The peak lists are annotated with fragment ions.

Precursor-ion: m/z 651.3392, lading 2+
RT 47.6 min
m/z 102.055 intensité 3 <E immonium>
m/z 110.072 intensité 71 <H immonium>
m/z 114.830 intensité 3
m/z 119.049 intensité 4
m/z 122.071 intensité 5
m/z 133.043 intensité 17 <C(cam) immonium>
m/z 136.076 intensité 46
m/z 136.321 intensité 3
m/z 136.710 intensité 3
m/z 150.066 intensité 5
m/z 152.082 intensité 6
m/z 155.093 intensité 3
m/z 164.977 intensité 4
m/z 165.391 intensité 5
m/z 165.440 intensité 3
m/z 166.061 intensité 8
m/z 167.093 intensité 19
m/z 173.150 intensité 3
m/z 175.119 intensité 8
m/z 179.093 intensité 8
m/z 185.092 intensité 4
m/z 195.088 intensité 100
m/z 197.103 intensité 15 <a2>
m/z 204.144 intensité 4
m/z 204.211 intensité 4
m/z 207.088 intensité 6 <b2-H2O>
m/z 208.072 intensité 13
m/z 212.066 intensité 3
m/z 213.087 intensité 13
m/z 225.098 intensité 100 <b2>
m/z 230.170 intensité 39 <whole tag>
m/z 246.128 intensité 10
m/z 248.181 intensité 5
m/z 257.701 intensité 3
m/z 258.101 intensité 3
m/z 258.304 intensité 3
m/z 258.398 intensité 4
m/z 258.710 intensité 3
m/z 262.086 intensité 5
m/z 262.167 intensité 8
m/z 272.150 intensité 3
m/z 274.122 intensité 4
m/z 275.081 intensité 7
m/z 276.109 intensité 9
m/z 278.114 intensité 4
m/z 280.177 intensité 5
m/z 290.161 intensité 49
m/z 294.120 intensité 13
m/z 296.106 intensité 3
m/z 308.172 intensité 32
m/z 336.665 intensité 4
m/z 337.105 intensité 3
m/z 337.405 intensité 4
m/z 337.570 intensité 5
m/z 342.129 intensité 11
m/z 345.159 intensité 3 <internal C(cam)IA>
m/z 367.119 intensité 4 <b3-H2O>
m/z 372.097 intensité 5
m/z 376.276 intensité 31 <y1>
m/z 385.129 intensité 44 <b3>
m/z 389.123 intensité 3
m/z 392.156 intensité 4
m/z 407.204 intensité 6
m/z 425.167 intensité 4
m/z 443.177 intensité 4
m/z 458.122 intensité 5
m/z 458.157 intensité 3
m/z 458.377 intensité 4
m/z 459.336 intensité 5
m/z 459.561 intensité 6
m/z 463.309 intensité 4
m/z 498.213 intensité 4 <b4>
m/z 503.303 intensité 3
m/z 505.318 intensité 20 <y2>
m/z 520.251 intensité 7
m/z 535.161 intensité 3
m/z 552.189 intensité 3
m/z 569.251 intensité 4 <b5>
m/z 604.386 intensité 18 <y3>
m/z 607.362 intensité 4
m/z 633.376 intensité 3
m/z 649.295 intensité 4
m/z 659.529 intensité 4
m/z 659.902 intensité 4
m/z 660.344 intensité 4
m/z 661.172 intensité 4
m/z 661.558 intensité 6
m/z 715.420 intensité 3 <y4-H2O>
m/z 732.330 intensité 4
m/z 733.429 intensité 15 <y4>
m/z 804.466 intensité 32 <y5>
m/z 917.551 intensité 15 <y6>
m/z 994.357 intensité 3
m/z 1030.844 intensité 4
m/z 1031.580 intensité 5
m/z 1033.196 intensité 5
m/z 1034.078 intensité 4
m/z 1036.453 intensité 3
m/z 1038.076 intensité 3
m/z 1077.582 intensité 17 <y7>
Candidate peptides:
1) SHC(cam)IAEVEK(tmt), 99%
Calculated monoisotopic mass: 1300.6648 Da
Error: -0.8 ppm
Explained intensity: 43%
Bonds covered: 7 of 8
Protein match: Albumin (ALB, P02769)
Residues: 310-318
Neutral mass: 1300.664 Da
Order not shown by the fragments: S1-H2

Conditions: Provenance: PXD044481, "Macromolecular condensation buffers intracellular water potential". The sample was taken from Mus musculus. Conditions of this sample: material: primary lung fibroblasts; tmt channels: control, hypoosmotic, hyperosmotic, low temperature, high temperature (duplicates) mixed in one run. Protein digestion was performed with trypsin. Setup: Q Exactive, HCD.